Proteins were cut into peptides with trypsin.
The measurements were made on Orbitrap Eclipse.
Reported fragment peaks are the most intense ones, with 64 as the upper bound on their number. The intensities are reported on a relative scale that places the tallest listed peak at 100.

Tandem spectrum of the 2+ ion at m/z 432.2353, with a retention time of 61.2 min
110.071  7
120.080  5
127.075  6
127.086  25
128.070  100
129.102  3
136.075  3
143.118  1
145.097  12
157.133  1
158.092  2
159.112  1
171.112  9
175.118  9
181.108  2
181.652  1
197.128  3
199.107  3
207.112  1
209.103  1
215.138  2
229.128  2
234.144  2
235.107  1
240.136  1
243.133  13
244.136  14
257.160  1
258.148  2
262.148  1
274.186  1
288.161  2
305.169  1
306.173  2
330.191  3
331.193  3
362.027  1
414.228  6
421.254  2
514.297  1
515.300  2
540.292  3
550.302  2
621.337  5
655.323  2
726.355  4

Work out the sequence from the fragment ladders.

The 2+ precursor ion, m/z 432.2353, has neutral mass 862.456 Da.

y ladder from the C-terminus, baseline water + proton = 19.018:
y1 175.118: +156.100 = R
y2 274.186: +99.068 = V
y3 421.254: +147.068 = F
y4 550.302: +129.048 = E
y5 621.337: +71.035 = A
Spacing between the final y ion and MH+: 242.13 = a gap that fits E + L/I, or K + N (order open)

From these steps alone: (242.13 Da)AEFVR.

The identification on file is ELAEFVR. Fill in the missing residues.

- EL: calculated 242.127, observed 242.13
Total: 862.455 Da calculated, 862.456 Da from the precursor.

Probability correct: 0.99
Interpreted peaks:
- 120.08: imm(F)
- 158.09: y1-NH3
- 175.12: y1
- 215.14: a2
- 243.13: b2
- 257.16: y2-NH3
- 274.19: y2
- 421.25: y3
- 550.30: y4
- 621.34: y5